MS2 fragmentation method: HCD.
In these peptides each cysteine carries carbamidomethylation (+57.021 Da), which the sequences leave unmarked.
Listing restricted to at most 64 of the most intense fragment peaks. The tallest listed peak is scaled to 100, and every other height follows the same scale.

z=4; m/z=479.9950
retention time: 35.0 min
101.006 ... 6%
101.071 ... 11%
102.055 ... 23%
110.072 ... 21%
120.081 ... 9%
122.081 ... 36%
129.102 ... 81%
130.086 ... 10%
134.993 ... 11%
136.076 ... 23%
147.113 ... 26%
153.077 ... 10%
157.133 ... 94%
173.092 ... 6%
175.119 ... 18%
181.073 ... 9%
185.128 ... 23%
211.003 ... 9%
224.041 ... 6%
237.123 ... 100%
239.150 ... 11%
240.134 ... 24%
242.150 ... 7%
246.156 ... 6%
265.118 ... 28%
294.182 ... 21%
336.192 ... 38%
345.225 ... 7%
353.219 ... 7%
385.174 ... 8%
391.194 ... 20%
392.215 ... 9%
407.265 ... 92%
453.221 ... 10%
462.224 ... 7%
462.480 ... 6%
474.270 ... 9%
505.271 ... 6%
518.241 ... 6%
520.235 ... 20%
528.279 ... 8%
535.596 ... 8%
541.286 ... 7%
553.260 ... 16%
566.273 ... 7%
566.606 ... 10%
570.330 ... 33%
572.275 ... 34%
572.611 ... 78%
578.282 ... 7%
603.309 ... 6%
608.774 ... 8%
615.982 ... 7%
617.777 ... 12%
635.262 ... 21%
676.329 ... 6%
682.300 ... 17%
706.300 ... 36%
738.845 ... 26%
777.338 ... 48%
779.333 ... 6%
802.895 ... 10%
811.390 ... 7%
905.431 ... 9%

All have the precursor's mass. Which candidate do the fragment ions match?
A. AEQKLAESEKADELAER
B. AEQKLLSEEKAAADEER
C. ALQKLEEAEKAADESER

Best fit: C

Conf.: very strong
Identified fragments:
101.071,imm(Q)
102.055,imm(E)
157.133,a2
175.119,y1
185.128,b2
391.194,y3
453.221,y8++
520.235,y4
535.596,y14+++
553.260,y10++
578.282,y15+++
608.774,y11-H2O++
615.982,y16+++
617.777,y11++
635.262,y5
682.300,y12++
706.300,y6
738.845,y13++
777.338,y7
802.895,y14++
905.431,y8